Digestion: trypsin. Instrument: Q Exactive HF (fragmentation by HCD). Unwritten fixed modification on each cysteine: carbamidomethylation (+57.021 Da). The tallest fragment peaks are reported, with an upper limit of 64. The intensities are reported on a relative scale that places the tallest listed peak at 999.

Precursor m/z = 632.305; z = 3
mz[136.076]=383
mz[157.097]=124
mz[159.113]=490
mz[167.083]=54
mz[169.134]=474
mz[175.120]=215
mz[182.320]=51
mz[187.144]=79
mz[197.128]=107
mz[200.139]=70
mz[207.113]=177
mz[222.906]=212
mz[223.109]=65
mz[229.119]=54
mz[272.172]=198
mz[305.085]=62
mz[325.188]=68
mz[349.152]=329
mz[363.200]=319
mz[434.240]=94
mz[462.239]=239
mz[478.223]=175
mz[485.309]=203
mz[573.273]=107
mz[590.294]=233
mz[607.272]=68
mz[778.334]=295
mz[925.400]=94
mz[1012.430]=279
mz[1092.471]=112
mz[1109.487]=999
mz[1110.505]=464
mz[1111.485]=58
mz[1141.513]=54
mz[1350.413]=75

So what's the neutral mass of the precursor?
Mass (neutral) 1893.893 Da, computed as (m/z − 1.00728) × 3.

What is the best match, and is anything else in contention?
FSNIQPVPSFGNEDSTR
Certainty: firm, 99%

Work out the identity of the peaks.
y1+ (175.120) | y3+ (363.200) | y4+ (478.223) | y5+ (607.272) | y7+ (778.334) | y8+ (925.400) | y9+ (1012.430) | y10+ (1109.487) | b3+ (349.152) | b4+ (462.239) | b5+ (590.294) | y10-NH3+ (1092.471) | b5-NH3+ (573.273) | a2+ (207.113) | a4+ (434.240) | PV-CO internal (169.134) | PV internal (197.128) | QPV internal (325.188)

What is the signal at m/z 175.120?
Ion: y1+. m/z: 175.120. Corresponds to the last residue (R), charge 1+.

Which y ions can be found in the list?
y1, y3, y4, y5, y7, y8, y9 and y10.